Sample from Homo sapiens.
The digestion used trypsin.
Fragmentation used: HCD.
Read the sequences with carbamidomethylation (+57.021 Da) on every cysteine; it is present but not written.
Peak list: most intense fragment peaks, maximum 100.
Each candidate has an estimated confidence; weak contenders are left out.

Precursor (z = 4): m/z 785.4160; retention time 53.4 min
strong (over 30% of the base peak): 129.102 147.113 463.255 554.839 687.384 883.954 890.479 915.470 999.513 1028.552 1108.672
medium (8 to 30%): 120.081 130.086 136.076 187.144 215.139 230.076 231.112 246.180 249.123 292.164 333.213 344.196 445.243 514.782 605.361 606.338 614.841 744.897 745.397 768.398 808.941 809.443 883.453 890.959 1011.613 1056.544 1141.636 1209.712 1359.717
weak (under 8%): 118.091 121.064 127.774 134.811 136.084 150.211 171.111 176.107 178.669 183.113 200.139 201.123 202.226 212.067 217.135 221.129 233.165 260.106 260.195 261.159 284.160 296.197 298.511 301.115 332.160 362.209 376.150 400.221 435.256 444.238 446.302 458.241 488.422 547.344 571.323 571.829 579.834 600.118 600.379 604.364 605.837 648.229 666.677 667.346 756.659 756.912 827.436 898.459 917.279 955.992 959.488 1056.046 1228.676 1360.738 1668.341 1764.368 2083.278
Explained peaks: 120.081 -> F immonium, 129.102 -> y1-H2O, 130.086 -> y1-NH3, 136.076 -> Y immonium, 147.113 -> y1, 171.111 -> internal AV, 183.113 -> internal IS-H2O, 201.123 -> internal IS, 212.067 -> b2-H2O, 215.139 -> y4-NH3^2+, 230.076 -> b2, 233.165 -> internal IF-CO, 246.180 -> y2, 260.106 -> internal GMA, 261.159 -> internal IF, 292.164 -> internal YK, 301.115 -> b3, 333.213 -> y3, 344.196 -> internal TIF-H2O, 362.209 -> internal TIF, 446.302 -> y4, 458.241 -> b8^2+, 514.782 -> b9^2+, 547.344 -> y5, 571.323 -> b10^2+, 579.834 -> y11^2+, 605.837 -> b11-H2O^2+, 614.841 -> b11^2+, 666.677 -> y18^3+, 687.384 -> y13^2+, 744.897 -> y14^2+, 745.397 -> b19^3+, 756.659 -> y27^4+, 756.912 -> y27^4+ M+1, 768.398 -> b7, 808.941 -> y15^2+, 809.443 -> y15^2+ M+1, 883.453 -> b15^2+, 883.954 -> b15^2+ M+1, 890.479 -> y16^2+, 898.459 -> b24^3+, 915.470 -> b8, 955.992 -> y17^2+, 999.513 -> y18^2+, 1028.552 -> b9, 1056.046 -> y19^2+, 1056.544 -> y19^2+ M+1, 1141.636 -> b10, 1228.676 -> b11, 1359.717 -> b12
Rank 1: DNAPRTIFIISMYKDSQPRGMAVTISVK (99%)
Chemical formula: C138H228N38O41S2
Precursor error: -0.5 ppm
Share of listed intensity explained: 64%
Bonds covered: 19 of 27
Protein match: Interleukin-18 (IL18, Q14116)
Taxon: Homo sapiens
Order not fixed by the main ion series: P4-I7, S16-Q17, P18-R19, G20-V23